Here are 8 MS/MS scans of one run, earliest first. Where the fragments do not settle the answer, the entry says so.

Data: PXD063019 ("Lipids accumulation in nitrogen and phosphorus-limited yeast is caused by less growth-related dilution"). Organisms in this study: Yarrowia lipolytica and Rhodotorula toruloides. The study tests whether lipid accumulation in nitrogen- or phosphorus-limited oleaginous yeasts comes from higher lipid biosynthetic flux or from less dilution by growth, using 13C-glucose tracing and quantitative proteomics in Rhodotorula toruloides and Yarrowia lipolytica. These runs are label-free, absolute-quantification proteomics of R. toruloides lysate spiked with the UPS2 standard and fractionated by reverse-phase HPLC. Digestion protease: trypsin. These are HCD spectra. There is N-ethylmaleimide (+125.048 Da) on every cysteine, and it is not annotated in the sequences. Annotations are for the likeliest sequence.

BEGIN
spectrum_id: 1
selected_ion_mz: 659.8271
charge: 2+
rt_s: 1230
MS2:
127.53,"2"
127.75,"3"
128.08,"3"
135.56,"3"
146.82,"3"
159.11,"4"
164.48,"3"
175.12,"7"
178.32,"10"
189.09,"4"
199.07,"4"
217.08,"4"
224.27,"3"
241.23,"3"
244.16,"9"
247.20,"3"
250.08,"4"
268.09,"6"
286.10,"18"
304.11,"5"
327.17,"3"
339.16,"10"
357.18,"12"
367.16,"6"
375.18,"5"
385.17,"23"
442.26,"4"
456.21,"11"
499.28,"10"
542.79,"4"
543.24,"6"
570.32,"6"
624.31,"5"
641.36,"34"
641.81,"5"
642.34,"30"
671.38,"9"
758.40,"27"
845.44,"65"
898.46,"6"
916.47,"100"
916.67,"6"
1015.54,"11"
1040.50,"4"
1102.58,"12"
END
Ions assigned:
y2: 244.16
y4: 442.26
y5: 499.28
y6: 570.32
y7: 671.38
y8: 758.40
y9: 845.44
y10: 916.47
y11: 1015.54
y12: 1102.58
b2: 217.08
b3: 304.11
y10-H2O: 898.46
y12-H2O++: 542.79
b2-H2O: 199.07
b3-H2O: 286.10
b4-H2O: 385.17
b5-H2O: 456.21
b6-H2O: 543.24
a2: 189.09
internal TAGP: 327.17
Call: ESSVASSTAGPTPK
Estimated probability: 99%
Lower-ranked matches: -
Precursor mass error: -1.2 ppm
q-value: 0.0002
Measured neutral mass: 1317.640 Da

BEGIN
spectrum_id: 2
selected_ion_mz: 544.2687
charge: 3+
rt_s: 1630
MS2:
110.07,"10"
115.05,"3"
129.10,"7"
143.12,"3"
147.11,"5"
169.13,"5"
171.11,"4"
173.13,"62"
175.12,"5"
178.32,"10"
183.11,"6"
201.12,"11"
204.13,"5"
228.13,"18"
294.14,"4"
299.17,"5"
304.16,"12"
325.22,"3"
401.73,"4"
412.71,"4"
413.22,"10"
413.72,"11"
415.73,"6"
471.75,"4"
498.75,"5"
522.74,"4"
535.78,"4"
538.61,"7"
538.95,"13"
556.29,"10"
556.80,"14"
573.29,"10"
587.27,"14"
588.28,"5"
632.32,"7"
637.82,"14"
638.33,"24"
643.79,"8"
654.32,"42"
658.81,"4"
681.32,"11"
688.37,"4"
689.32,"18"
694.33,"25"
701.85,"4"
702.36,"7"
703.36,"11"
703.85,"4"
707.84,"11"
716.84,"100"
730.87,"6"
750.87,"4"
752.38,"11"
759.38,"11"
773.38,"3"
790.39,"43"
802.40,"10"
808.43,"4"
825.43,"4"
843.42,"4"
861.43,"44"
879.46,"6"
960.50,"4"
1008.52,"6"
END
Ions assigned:
y1: 175.12
y2: 304.16
y5: 587.27
y5++: 294.14
y10++: 556.29
y11++: 637.82
y12++: 701.85
b2: 115.05
Call: GGGGQYGRPLTPADER
Estimated probability: 90%
Lower-ranked matches: -
Precursor mass error: -1.0 ppm
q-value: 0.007
Measured neutral mass: 1629.784 Da

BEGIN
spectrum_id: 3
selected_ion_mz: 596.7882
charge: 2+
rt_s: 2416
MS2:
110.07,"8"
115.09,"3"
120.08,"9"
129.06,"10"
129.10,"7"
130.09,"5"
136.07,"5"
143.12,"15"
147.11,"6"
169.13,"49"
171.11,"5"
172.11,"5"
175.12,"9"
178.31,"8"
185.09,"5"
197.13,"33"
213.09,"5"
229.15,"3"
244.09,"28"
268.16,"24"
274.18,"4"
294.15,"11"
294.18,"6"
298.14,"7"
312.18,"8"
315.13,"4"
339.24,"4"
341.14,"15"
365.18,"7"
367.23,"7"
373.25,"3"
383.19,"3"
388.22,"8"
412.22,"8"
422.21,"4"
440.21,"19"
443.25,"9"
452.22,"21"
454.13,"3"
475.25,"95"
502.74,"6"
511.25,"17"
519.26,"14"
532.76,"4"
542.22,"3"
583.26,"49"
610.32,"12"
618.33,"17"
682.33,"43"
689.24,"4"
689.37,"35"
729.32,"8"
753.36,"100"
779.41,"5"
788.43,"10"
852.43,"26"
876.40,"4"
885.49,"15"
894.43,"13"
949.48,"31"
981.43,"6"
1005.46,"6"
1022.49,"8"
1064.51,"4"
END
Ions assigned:
y1: 147.11
y2: 294.15
y3: 365.18
y4: 452.22
y5: 583.26
y6: 682.33
y7: 753.36
y8: 852.43
y9: 949.48
y9++: 475.25
y10: 1064.51
y10++: 532.76
b2: 129.06
b3: 244.09
b4: 341.14
b5: 440.21
b6: 511.25
b7: 610.32
y1-H2O: 129.10
y1-NH3: 130.09
y4-CH4SO: 388.22
y5-CH4SO: 519.26
y6-CH4SO: 618.33
y7-CH4SO: 689.37
y8-CH4SO: 788.43
y9-CH4SO: 885.49
y9-CH4SO++: 443.25
a5: 412.22
internal VA-CO: 143.12
internal PV-CO: 169.13
internal VA: 171.11
internal DP-CO: 185.09
internal PV: 197.13
internal DP: 213.09
internal PVA: 268.16
internal PVAV: 367.23
internal DPVA: 383.19
Call: AGDPVAVMSAM(ox)K
Estimated probability: 99%
Lower-ranked matches: -
Precursor mass error: -0.8 ppm
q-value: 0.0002
Measured neutral mass: 1191.562 Da

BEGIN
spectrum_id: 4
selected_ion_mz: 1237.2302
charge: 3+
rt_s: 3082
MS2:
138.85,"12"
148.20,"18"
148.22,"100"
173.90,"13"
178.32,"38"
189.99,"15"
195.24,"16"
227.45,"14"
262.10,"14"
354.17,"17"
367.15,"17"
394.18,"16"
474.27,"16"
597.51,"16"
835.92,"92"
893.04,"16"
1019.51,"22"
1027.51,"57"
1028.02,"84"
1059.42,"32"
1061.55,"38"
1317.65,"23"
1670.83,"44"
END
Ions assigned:
y4: 474.27
y10: 1061.55
y12: 1317.65
y15: 1670.83
y15++: 835.92
y19++: 1027.51
b11: 1059.42
internal QPQ: 354.17
y19++ M+1: 1028.02
Call: EPATGGDEQSSPANEDAPASQPQQQQSTTNLADLAR
Estimated probability: 60%
Lower-ranked matches: -
Measured neutral mass: 3708.669 Da

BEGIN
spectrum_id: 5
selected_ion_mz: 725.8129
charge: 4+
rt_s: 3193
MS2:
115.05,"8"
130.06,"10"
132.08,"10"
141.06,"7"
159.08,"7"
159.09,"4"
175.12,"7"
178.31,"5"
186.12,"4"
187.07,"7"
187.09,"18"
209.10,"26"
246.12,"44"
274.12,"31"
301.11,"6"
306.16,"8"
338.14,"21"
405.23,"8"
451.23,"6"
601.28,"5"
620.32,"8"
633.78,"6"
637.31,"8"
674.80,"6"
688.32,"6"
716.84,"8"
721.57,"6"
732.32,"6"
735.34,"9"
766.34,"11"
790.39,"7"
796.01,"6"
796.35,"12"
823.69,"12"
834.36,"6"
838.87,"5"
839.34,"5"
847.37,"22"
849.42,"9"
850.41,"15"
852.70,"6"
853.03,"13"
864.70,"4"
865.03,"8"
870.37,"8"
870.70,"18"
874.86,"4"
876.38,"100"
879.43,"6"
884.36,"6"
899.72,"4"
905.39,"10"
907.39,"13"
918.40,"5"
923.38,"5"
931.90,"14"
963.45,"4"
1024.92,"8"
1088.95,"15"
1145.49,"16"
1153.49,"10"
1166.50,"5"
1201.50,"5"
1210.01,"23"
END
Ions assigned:
y1: 175.12
y2: 306.16
y3: 405.23
y5: 620.32
y6: 735.34
y8: 907.39
y21+++: 796.01
y22+++: 834.36
y24+++: 905.39
b2: 187.07
b3: 301.11
b17++: 931.90
b17-NH3++: 923.38
a2: 159.08
imm W: 159.09
y21+++ M+1: 796.35
Call: GENVDPANRGDVHEAWDMGDDSQVMR
Estimated probability: 90%
Lower-ranked matches: -
Precursor mass error: -0.9 ppm
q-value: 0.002
Measured neutral mass: 2899.222 Da

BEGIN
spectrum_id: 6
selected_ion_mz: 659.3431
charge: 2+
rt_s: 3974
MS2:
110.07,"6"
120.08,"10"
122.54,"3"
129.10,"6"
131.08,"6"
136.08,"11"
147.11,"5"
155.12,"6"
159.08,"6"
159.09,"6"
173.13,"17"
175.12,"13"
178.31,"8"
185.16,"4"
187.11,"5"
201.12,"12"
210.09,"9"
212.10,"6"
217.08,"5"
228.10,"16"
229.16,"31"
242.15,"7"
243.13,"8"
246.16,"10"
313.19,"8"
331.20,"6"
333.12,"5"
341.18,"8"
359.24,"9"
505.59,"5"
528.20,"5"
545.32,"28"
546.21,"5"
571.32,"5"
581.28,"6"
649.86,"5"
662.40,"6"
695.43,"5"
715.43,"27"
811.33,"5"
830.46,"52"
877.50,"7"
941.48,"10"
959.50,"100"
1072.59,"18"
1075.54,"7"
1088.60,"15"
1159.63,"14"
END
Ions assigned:
y1: 175.12
y2: 246.16
y3: 359.24
y4: 545.32
y6: 715.43
y7: 830.46
y8: 959.50
y9: 1072.59
y10: 1159.63
b2: 159.08
y8-H2O: 941.48
y10-H2O++: 571.32
b3-H2O: 228.10
b4-H2O: 341.18
a2: 131.08
internal SI: 201.12
internal IE: 243.13
imm W: 159.09
Call: ASSIEDGIWLAR
Estimated probability: 99%
Lower-ranked matches: -
Precursor mass error: -0.6 ppm
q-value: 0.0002
Measured neutral mass: 1316.672 Da

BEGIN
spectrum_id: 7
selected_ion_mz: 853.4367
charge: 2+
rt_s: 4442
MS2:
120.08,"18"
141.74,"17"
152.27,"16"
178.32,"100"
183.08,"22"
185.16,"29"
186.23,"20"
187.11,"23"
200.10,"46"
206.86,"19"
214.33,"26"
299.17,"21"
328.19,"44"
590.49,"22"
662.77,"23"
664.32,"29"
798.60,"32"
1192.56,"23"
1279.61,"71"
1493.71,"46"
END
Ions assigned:
y6: 664.32
y12: 1279.61
y14: 1493.71
b3: 328.19
y2-NH3: 187.11
a2: 185.16
Call: LVDVSNDSVIVEMTGK
Estimated probability: 90%
Lower-ranked matches: -
Precursor mass error: -0.9 ppm
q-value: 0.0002
Measured neutral mass: 1704.859 Da

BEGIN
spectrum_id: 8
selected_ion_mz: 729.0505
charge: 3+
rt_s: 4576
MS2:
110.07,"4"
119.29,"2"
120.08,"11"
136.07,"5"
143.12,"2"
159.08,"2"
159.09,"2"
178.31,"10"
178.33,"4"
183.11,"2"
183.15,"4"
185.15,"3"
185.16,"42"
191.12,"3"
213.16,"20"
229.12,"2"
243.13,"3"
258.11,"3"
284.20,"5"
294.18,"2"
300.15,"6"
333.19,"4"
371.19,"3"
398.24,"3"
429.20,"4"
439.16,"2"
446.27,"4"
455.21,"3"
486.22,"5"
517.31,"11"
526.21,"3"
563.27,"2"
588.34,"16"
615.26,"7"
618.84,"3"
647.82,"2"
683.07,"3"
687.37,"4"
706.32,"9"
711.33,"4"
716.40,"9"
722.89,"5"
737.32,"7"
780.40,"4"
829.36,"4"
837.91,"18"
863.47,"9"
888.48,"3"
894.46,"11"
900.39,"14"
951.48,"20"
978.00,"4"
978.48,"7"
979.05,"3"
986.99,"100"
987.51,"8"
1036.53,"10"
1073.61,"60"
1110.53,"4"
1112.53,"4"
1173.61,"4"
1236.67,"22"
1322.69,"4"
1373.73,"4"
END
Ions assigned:
y3: 333.19
y4: 446.27
y5: 517.31
y6: 588.34
y7: 716.40
y8: 863.47
y10: 1073.61
y11: 1236.67
y11++: 618.84
y12: 1373.73
y12++: 687.37
y13++: 722.89
y14++: 780.40
y15++: 837.91
y16++: 894.46
y17++: 951.48
y18++: 986.99
y19++: 1036.53
b2: 213.16
b3: 284.20
b4: 398.24
b10: 1112.53
y18-H2O++: 978.00
y18-NH3++: 978.48
a2: 185.16
internal TG: 159.08
internal ID: 229.12
imm H: 110.07
imm F: 120.08
imm Y: 136.07
Call: LVANIDDAHYPLFQAAITGR
Estimated probability: 99%
Lower-ranked matches: -
Precursor mass error: -1.4 ppm
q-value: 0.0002
Measured neutral mass: 2184.130 Da